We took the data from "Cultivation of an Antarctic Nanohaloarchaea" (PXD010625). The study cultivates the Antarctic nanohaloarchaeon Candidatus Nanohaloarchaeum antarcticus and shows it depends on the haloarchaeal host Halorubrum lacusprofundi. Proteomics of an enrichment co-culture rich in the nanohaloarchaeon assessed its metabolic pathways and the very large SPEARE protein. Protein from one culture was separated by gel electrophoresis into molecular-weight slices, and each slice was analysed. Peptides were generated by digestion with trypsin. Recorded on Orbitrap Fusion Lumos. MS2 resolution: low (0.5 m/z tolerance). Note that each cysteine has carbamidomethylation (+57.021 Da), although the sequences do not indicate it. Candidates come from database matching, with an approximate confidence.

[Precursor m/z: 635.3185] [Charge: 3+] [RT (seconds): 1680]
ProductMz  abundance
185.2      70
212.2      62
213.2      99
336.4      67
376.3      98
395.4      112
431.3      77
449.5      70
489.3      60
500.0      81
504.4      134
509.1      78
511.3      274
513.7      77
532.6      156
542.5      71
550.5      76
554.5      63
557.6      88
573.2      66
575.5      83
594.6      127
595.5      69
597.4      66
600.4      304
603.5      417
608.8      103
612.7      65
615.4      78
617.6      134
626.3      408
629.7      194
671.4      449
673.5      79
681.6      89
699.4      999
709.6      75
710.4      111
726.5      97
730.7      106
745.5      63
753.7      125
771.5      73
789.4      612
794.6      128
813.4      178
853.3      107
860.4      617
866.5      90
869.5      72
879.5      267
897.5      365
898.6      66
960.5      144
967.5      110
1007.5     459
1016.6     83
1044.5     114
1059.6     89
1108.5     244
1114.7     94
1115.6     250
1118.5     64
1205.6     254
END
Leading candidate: ERGVTGVPTFAYDGHAAR, 99%
Molecular formula: C83H126N26O26
Intensity explained: 62%
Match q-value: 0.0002
Measured neutral mass: 1902.934 Da
Order taken from the database: E1-T5, G14-H15, A16-R18
Fragment annotation:
y5 511.3
y6 626.3
y7 789.4
y7++ 395.4
y8 860.4
y9 1007.5
y9++ 504.4
y10 1108.5
y11 1205.6
y11++ 603.5
y13++ 681.6
b6 600.4
b7 699.4
b9 897.5
b9++ 449.5
b10 1044.5
b11 1115.6
b15++ 794.6
a7 671.4
p-H2O+++ 629.7
b9 13C 898.6